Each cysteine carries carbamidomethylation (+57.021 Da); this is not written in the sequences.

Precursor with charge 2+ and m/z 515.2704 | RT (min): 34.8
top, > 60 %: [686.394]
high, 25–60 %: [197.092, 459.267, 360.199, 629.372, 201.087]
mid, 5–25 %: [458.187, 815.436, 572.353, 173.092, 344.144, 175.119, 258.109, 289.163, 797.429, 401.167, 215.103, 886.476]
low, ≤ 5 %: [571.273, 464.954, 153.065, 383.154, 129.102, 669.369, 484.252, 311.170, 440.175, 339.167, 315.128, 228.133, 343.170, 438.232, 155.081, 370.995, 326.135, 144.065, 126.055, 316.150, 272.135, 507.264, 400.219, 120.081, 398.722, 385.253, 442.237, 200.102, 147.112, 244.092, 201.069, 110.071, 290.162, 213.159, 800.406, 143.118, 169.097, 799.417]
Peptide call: (carb)-TAQGGLVANR
Est. probability: 0.90
Calculated mass: 1028.5363 Da | Error: -9.8 ppm | Matched intensity: 53% | Backbone bonds with an ion: 7 of 9 | Protein's organism: Homo sapiens | Precursor neutral mass: 1028.526 Da | Residues the ladder does not order: T1-Q3
Explained peaks: y1 175.119, internal AQ 200.102, internal LV 213.159, internal GGL 228.133, y2-17 272.135, y2 289.163, y3-17 343.170, y3 360.199, y4-17 442.237, y4 459.267, y5 572.353, y6 629.372, y7-17 669.369, y7 686.394, y8-17 797.429

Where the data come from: Derived from Homo sapiens. Enzyme used for proteolysis: trypsin. Note that fragmentation was by HCD.